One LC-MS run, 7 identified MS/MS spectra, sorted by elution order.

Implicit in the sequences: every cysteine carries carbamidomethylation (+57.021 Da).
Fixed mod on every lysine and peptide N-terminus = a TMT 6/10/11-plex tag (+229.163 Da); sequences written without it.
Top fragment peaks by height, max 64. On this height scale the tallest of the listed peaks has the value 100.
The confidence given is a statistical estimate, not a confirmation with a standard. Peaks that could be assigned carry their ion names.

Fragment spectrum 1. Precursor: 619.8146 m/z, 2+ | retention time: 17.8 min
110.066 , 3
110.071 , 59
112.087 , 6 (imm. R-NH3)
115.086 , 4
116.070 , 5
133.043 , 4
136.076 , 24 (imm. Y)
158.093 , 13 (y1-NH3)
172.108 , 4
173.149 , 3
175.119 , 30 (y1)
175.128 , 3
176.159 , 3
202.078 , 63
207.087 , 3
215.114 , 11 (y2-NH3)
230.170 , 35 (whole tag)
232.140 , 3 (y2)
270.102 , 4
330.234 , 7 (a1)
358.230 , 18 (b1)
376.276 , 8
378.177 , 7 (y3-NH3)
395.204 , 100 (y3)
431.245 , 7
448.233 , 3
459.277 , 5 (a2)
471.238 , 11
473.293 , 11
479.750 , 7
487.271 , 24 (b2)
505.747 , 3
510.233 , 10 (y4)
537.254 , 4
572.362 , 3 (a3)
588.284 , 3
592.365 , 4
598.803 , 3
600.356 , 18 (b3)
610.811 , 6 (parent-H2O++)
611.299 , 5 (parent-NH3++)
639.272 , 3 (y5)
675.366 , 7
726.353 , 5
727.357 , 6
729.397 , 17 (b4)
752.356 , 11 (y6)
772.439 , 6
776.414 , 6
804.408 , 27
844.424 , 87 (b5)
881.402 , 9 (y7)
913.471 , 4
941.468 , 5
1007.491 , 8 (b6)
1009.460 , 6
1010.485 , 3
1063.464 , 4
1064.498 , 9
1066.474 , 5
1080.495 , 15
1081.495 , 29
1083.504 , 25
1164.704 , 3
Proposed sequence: QELEDYGR
Est. probability: 99%
Error: +0.4 ppm

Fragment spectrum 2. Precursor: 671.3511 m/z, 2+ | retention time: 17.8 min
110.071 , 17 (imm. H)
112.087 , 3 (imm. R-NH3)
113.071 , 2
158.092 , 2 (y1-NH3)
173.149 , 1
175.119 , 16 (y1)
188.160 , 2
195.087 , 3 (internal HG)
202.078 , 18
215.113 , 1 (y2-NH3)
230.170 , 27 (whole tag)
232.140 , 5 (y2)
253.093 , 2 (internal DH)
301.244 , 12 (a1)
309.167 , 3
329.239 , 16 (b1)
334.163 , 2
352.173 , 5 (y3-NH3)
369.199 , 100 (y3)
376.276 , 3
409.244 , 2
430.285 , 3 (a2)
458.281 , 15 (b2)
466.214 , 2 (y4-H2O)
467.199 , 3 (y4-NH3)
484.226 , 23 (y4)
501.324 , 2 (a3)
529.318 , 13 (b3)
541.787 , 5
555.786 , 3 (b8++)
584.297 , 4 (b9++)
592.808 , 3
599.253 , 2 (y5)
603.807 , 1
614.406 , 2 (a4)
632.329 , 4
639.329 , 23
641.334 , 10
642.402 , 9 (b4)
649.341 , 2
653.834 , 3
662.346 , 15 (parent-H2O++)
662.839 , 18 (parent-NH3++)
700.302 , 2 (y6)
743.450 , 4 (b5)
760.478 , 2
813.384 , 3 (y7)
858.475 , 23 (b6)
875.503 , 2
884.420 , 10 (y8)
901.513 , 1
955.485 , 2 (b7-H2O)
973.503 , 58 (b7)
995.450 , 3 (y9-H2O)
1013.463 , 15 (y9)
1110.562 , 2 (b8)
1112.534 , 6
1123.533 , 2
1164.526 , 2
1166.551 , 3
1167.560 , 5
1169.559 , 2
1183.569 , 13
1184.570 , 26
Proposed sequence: VEALTDDHGR
Est. probability: 99%
Error: -0.8 ppm

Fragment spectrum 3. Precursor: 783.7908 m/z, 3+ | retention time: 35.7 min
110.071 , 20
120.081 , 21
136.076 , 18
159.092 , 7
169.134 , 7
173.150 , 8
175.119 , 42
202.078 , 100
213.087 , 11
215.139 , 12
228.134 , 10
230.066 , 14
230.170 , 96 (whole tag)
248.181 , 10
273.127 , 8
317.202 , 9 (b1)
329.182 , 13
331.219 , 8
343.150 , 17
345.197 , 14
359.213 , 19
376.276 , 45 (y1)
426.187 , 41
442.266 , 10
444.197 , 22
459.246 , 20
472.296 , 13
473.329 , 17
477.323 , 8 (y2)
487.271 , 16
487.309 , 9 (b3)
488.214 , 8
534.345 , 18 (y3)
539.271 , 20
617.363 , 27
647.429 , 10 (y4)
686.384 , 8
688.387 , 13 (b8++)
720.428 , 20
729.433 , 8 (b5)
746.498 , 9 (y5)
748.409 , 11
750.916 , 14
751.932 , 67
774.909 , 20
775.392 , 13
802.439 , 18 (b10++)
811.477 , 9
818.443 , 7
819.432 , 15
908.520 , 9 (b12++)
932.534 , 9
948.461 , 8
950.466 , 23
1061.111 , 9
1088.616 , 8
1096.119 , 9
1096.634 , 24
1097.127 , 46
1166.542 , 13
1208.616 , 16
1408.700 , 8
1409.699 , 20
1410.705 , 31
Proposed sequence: SGILEECKVEVLGTK
Est. probability: 90%
Error: -3.7 ppm

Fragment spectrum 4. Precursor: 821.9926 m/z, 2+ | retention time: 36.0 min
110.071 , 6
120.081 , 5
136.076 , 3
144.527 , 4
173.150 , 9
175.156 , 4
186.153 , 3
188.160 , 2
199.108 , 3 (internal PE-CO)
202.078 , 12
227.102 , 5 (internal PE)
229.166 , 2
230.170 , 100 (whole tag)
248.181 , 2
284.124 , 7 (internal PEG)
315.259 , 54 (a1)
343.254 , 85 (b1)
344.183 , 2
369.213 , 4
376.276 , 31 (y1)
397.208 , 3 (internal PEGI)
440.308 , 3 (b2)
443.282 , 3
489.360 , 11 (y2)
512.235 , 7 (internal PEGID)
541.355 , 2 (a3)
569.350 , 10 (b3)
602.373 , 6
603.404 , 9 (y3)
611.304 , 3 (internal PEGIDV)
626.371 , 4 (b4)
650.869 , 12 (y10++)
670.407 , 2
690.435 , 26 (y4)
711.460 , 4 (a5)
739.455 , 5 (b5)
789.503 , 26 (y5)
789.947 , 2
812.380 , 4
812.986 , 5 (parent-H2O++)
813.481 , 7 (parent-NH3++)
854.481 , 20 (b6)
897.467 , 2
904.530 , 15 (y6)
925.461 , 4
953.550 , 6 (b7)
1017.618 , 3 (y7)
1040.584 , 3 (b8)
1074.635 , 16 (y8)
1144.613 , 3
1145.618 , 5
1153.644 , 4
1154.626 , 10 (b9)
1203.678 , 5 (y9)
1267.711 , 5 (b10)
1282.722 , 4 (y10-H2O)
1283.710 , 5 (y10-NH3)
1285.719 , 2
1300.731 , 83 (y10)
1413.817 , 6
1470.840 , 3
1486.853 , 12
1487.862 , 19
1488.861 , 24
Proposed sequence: LPEGIDVSNIK
Est. probability: 99%
Error: -0.0 ppm

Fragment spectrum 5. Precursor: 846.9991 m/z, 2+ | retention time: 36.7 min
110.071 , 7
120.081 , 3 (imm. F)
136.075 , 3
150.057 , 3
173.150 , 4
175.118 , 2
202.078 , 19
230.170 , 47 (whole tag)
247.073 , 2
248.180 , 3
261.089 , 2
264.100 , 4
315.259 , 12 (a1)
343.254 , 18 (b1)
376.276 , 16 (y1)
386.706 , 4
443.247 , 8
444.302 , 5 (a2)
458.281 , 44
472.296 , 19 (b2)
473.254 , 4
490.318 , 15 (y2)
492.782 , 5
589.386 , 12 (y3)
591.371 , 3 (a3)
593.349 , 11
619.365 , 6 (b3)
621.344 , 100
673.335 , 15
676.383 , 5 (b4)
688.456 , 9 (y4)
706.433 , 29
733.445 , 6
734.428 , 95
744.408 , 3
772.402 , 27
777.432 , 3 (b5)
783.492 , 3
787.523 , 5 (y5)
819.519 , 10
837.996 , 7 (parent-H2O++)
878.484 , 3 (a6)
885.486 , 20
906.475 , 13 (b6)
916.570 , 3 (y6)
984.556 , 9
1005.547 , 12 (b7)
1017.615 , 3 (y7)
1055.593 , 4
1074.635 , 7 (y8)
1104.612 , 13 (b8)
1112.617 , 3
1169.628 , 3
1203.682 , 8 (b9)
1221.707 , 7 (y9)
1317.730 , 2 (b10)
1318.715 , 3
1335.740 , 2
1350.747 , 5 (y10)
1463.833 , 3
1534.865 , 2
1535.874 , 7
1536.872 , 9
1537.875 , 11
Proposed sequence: LEFGTEVVVNK
Est. probability: 99%
Error: -1.6 ppm

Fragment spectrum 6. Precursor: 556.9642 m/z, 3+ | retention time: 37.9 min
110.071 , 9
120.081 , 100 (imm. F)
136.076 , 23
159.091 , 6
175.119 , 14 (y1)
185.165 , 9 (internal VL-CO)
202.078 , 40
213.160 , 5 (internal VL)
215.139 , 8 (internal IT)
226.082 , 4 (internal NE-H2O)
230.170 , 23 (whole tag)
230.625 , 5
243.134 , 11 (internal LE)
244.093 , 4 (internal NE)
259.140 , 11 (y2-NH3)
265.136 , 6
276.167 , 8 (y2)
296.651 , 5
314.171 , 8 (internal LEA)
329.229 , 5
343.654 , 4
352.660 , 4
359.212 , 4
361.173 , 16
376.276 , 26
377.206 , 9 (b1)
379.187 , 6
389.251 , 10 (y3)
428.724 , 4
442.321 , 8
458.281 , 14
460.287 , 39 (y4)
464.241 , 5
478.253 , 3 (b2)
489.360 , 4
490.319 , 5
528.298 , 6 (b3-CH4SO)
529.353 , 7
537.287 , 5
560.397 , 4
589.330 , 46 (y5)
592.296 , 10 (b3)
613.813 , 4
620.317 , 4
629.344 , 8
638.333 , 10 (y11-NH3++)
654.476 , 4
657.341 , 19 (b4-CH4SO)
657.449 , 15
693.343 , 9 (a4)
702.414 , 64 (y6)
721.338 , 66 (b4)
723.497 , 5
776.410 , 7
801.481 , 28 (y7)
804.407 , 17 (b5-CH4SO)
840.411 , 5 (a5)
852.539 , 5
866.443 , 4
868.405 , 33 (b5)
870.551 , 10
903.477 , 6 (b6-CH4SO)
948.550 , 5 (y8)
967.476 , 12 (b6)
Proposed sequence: M[Oxidation]TNEFVLEAITR
Est. probability: 99%
Error: -2.9 ppm

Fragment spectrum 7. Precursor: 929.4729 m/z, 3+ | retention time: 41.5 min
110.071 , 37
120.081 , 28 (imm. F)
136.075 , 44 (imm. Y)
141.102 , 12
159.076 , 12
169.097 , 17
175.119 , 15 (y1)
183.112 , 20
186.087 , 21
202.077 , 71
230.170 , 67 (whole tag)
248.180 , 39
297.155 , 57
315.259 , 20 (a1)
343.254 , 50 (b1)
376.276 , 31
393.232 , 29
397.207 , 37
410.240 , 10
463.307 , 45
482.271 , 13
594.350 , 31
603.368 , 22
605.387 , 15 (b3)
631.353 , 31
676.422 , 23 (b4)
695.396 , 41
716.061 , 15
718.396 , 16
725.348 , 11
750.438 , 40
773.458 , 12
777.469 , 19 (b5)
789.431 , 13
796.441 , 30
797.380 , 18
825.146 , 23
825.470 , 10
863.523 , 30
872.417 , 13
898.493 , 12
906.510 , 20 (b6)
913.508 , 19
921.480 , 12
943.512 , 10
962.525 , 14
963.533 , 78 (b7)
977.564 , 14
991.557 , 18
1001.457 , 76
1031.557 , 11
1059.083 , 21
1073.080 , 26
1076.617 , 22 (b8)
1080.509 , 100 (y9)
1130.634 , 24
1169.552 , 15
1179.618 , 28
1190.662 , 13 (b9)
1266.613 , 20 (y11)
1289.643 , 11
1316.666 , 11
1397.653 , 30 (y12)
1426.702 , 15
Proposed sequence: IYVATEGINAQMSVPADQFEAFR
Est. probability: 99%
Error: +0.7 ppm

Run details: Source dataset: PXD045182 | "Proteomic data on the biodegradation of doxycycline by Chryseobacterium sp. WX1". Material from Chryseobacterium sp. P567 was analysed. Sample conditions: strain: WX1; material: cells; time: 24 h; medium: doxycycline degradation medium. The protease used was trypsin. Setup: Orbitrap Exploris 480, HCD.